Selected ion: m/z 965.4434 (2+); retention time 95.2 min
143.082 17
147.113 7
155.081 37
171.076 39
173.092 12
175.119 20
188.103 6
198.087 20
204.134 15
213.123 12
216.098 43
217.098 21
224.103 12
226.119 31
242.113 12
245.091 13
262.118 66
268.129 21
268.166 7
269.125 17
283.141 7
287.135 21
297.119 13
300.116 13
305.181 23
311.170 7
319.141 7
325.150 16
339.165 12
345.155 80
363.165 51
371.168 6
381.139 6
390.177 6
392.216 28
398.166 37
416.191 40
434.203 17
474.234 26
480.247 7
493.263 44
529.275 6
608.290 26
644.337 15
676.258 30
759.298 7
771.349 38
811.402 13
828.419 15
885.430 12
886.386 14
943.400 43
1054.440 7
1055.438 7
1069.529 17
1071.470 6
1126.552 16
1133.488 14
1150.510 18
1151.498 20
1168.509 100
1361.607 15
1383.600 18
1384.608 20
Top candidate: FNAVLTN(+0.98)PQGDYDTSTGK selected as M+1
How sure: more likely than not
Precursor neutral mass: 1928.872 Da (M+1 peak)
Fragment ions:
143.082 17 ?
147.113 7 y_1
155.081 37 ?
171.076 39 ?
173.092 12 ?
175.119 20 ?
188.103 6 ?
198.087 20 ?
204.134 15 y_2
213.123 12 ?
216.098 43 ?
217.098 21 ?
224.103 12 ?
226.119 31 ?
242.113 12 ?
245.091 13 b_2-NH3
262.118 66 b_2
268.129 21 ?
268.166 7 ?
269.125 17 ?
283.141 7 internal-PQG
287.135 21 ?
297.119 13 ?
300.116 13 ?
305.181 23 y_3
311.170 7 ?
319.141 7 ?
325.150 16 ?
339.165 12 ?
345.155 80 ?
363.165 51 ?
371.168 6 ?
381.139 6 ?
390.177 6 ?
392.216 28 y_4
398.166 37 internal-N(+0.98)PQG
416.191 40 ?
434.203 17 ?
474.234 26 ?
480.247 7 ?
493.263 44 y_5
529.275 6 ?
608.290 26 y_6
644.337 15 ?
676.258 30 internal-PQGDYD
759.298 7 ?
771.349 38 y_7
811.402 13 ?
828.419 15 ?
885.430 12 ?
886.386 14 y_8
943.400 43 y_9
1054.440 7 y_10-NH3
1055.438 7 y_10-NH3 M+1
1069.529 17 ?
1071.470 6 y_10
1126.552 16 ?
1133.488 14 ?
1150.510 18 y_11-H2O
1151.498 20 y_11-NH3
1168.509 100 y_11
1361.607 15 ?
1383.600 18 ?
1384.608 20 y_13

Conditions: Species of origin: Homo sapiens. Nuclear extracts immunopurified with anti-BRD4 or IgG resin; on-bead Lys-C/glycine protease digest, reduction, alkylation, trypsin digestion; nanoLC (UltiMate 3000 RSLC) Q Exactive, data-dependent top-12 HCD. Experimental condition: strain: MV4-11; material: nuclear extract of leukemia cells; treatment: IgG control pull-down; extract: BRD4 immunopurification, on-bead digest. The proteins underwent trypsin digestion. Mass spectrometer: Q Exactive. Fragmentation method: HCD.